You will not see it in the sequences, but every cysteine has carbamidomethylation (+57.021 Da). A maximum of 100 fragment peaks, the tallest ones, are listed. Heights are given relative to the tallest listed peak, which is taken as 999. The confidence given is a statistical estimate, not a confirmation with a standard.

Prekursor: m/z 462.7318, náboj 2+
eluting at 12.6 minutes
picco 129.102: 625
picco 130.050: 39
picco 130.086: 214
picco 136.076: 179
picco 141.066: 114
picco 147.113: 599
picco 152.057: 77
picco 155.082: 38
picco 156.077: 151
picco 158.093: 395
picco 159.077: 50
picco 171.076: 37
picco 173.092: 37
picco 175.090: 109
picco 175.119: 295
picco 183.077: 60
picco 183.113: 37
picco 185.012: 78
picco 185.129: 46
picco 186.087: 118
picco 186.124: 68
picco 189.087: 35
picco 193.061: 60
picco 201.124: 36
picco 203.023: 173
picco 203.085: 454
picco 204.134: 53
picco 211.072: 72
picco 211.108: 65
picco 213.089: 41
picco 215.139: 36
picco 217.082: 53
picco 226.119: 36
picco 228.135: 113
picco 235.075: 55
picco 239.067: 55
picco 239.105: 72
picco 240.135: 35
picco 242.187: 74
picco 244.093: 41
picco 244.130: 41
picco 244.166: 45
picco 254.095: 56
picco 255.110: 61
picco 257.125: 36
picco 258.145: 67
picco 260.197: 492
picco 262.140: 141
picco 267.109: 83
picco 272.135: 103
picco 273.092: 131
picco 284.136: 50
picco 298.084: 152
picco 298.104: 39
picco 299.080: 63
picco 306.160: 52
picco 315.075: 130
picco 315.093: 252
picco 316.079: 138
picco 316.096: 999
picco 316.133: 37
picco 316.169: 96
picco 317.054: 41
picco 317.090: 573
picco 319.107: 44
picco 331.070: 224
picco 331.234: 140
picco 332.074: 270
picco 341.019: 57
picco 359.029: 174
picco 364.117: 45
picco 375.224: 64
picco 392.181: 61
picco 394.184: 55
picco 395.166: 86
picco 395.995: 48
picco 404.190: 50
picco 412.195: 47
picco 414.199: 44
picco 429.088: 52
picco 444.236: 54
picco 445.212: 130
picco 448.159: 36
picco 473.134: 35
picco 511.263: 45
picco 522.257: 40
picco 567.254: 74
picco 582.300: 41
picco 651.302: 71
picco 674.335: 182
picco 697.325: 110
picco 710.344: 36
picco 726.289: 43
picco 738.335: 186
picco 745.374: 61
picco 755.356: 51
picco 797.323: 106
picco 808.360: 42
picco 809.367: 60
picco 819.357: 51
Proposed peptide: VQDAVQQH 0.90
Chemical formula: C38H61N13O14; Error: +3.2 ppm; Intensity explained: 8%; Precursor neutral mass: 923.449 Da; Peptide ends: one end was not made by the enzyme
Matched peaks: {"y1": 156.077, "y2": 284.136, "y3": 412.195, "y4": 511.263, "y5": 582.300, "y6": 697.325, "b2": 228.135, "b4": 414.199, "y2-NH3": 267.109, "y3-H2O": 394.184, "y3-NH3": 395.166, "y7-NH3": 808.360, "y7-H2O^2+": 404.190, "b2-NH3": 211.108}

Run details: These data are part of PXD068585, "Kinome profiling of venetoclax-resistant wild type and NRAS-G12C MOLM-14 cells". Material from Homo sapiens was analysed. Experimental condition: strain: MOLM-14; material: cells; genotype: NRAS G12C; extract: multiplexed kinase inhibitor bead enrichment. Protein cleavage by trypsin. MS instrument: Q Exactive HF | fragmentation: HCD.